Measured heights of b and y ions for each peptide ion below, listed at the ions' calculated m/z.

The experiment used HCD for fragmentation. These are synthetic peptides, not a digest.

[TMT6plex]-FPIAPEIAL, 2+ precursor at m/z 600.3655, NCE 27
1) (132.102, 6) [y1+]
2) (203.139, 22) [y2+]
3) (316.223, 4) [y3+]
4) (377.239, 5) [b1+]
5) (542.318, 12) [y5+]
6) (587.375, 14) [b3+]
7) (613.356, 2) [y6+]
8) (658.413, 98) [b4+]
9) (884.508, 100) [b6+]
10) (997.592, 20) [b7+]
11) (1068.629, 4) [b8+]

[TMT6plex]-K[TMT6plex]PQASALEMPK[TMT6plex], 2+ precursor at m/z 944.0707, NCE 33
1) (376.276, 29) [y1+]
2) (473.328, 93) [y2+]
3) (587.428, 100) [b1+]
4) (604.369, 29) [y3+]
5) (642.390, 21) [b8++]
6) (707.910, 7) [b9++]
7) (733.412, 7) [y4+]
8) (1154.730, 7) [b7+]
9) (1283.772, 21) [b8+]
10) (1300.713, 57) [y10+]
11) (1414.813, 21) [b9+]

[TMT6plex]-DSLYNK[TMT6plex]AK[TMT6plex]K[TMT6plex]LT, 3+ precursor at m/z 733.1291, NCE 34
1) (120.066, 3) [y1+]
2) (345.197, 100) [b1+]
3) (432.229, 43) [b2+]
4) (474.336, 6) [y4++]
5) (509.855, 9) [y5++]
6) (545.313, 31) [b3+]
7) (590.342, 12) [b6++]
8) (590.407, 16) [y3+]
9) (625.861, 8) [b7++]
10) (688.484, 16) [y6++]
11) (708.377, 21) [b4+]
12) (745.505, 14) [y7++]
13) (804.490, 18) [b8++]
14) (822.419, 12) [b5+]
15) (827.037, 12) [y8++]
16) (883.579, 10) [y9++]
17) (927.095, 34) [y10++]
18) (1018.703, 12) [y5+]
19) (1179.677, 6) [b6+]
20) (1250.714, 5) [b7+]

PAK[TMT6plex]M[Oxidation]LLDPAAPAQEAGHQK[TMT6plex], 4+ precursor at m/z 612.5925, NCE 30
1) (169.097, 9) [b2+]
2) (263.681, 8) [b3++]
3) (321.200, 4) [y3++]
4) (337.199, 21) [b4++]
5) (349.711, 4) [y4++]
6) (376.276, 17) [y1+]
7) (385.230, 4) [y5++]
8) (393.741, 28) [b5++]
9) (450.283, 15) [b6++]
10) (478.595, 13) [y12+++]
11) (504.334, 11) [y2+]
12) (507.796, 60) [b7++]
13) (526.355, 9) [b3+]
14) (549.299, 2) [y8++]
15) (591.841, 4) [b9++]
16) (592.326, 9) [y15+++]
17) (597.825, 66) [y9++]
18) (627.360, 9) [b10++]
19) (633.344, 28) [y10++]
20) (668.862, 9) [y11++]
21) (698.415, 9) [y4+]
22) (711.405, 2) [b12++]
23) (717.389, 100) [y12++]
24) (760.424, 2) [y17+++]
25) (769.452, 8) [y5+]
26) (774.902, 25) [y13++]
27) (831.444, 9) [y14++]
28) (887.986, 2) [y15++]
29) (898.494, 6) [y6+]
30) (1014.586, 8) [b7+]
31) (1097.590, 2) [y8+]
32) (1194.643, 13) [y9+]

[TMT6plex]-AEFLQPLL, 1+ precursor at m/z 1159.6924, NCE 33
1) (245.186, 3) [y2+]
2) (301.207, 9) [b1+]
3) (342.239, 6) [y3+]
4) (430.250, 35) [b2+]
5) (470.297, 1) [y4+]
6) (577.318, 55) [b3+]
7) (690.402, 70) [b4+]
8) (818.461, 100) [b5+]
9) (915.514, 3) [b6+]
10) (1028.598, 6) [b7+]

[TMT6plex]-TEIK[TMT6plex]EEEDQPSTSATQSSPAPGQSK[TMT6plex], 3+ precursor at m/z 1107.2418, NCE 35
1) (331.218, 3) [b1+]
2) (373.224, 19) [y5++]
3) (376.276, 13) [y1+]
4) (408.742, 2) [y6++]
5) (457.269, 3) [y7++]
6) (460.260, 9) [b2+]
7) (463.308, 20) [y2+]
8) (465.805, 3) [b4++]
9) (530.326, 5) [b5++]
10) (573.345, 4) [b3+]
11) (591.366, 7) [y3+]
12) (594.847, 6) [b6++]
13) (648.388, 9) [y4+]
14) (659.369, 5) [b7++]
15) (716.882, 63) [b8++]
16) (745.441, 100) [y5+]
17) (780.911, 28) [b9++]
18) (816.478, 11) [y6+]
19) (829.438, 5) [b10++]
20) (872.954, 7) [b11++]
21) (913.530, 55) [y7+]
22) (923.478, 4) [b12++]
23) (930.602, 5) [b4+]
24) (966.994, 6) [b13++]
25) (1000.562, 16) [y8+]
26) (1002.512, 7) [b14++]
27) (1053.036, 7) [b15++]
28) (1059.645, 5) [b5+]
29) (1087.594, 17) [y9+]
30) (1117.065, 3) [b16++]
31) (1188.688, 5) [b6+]
32) (1204.097, 1) [b18++]
33) (1215.653, 6) [y10+]
34) (1316.701, 6) [y11+]
35) (1317.730, 10) [b7+]
36) (1387.738, 3) [y12+]
37) (1432.757, 22) [b8+]
38) (1474.770, 2) [y13+]
39) (1560.816, 13) [b9+]
40) (1575.818, 2) [y14+]
41) (1662.850, 1) [y15+]
42) (1744.901, 1) [b11+]
43) (1759.902, 2) [y16+]

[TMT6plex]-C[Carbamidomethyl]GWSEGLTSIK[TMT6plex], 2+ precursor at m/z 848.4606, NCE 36
1) (376.276, 100) [y1+]
2) (390.201, 41) [b1+]
3) (447.222, 32) [b2+]
4) (489.360, 27) [y2+]
5) (576.392, 54) [y3+]
6) (633.302, 48) [b3+]
7) (677.440, 54) [y4+]
8) (720.334, 35) [b4+]
9) (790.524, 16) [y5+]
10) (847.545, 73) [y6+]
11) (849.376, 70) [b5+]
12) (906.398, 54) [b6+]
13) (976.588, 31) [y7+]
14) (1019.482, 52) [b7+]
15) (1063.620, 63) [y8+]
16) (1120.529, 42) [b8+]
17) (1207.562, 44) [b9+]
18) (1249.699, 15) [y9+]
19) (1306.720, 46) [y10+]
20) (1320.646, 24) [b10+]

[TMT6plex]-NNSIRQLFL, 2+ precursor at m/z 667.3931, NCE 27
1) (279.170, 19) [y2+]
2) (344.213, 10) [b1+]
3) (407.740, 26) [b5++]
4) (458.256, 6) [b2+]
5) (471.770, 16) [b6++]
6) (520.313, 7) [y4+]
7) (528.312, 41) [b7++]
8) (545.288, 9) [b3+]
9) (601.846, 100) [b8++]
10) (658.372, 49) [b4+]
11) (676.414, 5) [y5+]
12) (789.498, 5) [y6+]
13) (814.473, 6) [b5+]
14) (876.530, 5) [y7+]
15) (990.573, 6) [y8+]
16) (1055.616, 4) [b7+]